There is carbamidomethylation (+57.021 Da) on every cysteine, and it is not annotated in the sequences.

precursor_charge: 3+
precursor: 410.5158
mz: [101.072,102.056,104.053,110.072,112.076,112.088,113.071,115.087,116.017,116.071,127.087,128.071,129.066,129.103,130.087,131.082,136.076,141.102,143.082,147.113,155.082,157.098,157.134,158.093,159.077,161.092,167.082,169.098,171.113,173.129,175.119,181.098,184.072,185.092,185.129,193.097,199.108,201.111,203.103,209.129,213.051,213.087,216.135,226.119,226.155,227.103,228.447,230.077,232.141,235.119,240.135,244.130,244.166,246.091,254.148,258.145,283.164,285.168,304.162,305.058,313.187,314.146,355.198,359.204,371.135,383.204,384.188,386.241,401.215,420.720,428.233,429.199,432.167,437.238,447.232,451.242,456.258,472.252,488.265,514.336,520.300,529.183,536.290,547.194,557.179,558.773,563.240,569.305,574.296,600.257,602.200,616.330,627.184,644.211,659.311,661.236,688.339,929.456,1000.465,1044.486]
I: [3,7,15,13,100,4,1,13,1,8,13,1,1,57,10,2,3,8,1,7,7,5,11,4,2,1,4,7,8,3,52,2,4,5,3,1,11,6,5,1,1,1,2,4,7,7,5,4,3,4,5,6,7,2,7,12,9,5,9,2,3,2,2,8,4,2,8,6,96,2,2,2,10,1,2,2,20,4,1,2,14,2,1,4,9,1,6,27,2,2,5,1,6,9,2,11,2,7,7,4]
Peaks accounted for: 401.215 y3; 175.119 y1; 569.305 y5; 661.236 b5; 432.167 int(DCR); 644.211 b5-NH3; 304.162 y2; 384.188 y3-NH3; 102.056 imm. E; 1000.465 y8; 201.111 y3++; 472.252 y4; 547.194 int(DCRD); 371.135 b6-NH3++; 158.093 y1-NH3; 230.077 b2; 112.088 imm. R-NH3; 383.204 y3-H2O; 420.720 y7++; 529.183 b4-NH3; 213.051 b2-NH3
Call: NDCRDPAPER (confidence 99%)
Formula: C47H76N18O19S
Error: +0.1 ppm
Cleavages seen: 7 of 9
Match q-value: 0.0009
From protein: A-kinase anchor protein 8 (Akap8, Q9DBR0)
Residues: 171-180
Organism: Mus musculus
Measured neutral mass: 1228.526 Da
Cleavage: one end was not made by the enzyme

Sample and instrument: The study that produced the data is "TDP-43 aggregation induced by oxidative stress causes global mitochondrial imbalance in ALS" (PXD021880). The biological material was derived from Mus musculus. Peptides were generated by digestion with trypsin. The peptides were measured on Q Exactive HF. The software merged each recognised isotope cluster into one peak at charge 1.